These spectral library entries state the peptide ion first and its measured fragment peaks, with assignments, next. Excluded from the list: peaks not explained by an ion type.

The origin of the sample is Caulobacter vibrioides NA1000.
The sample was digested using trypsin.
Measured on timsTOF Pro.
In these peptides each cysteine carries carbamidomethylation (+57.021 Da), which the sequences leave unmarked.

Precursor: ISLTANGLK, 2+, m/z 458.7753
BEGIN PEAKS
317.215 / 6 y3
344.156 / 4 TANG internal
414.234 / 4 y4-NH3
431.262 / 24 y4
502.297 / 23 y5
585.329 / 4 y6-H2O
603.346 / 57 y6
639.349 / 4 b7-H2O
716.429 / 44 y7
785.449 / 20 y8-H2O
803.462 / 100 y8
END PEAKS
Confidence: 99%

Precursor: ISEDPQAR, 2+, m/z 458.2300
BEGIN PEAKS
217.081 / 3 SE internal
293.649 / 2 y5(2+)
445.187 / 2 b4
454.238 / 12 y4-NH3
471.266 / 100 y4
586.295 / 22 y5
697.323 / 2 y6-H2O
715.336 / 37 y6
784.358 / 9 y7-H2O
802.369 / 98 y7
END PEAKS
Confidence: 99%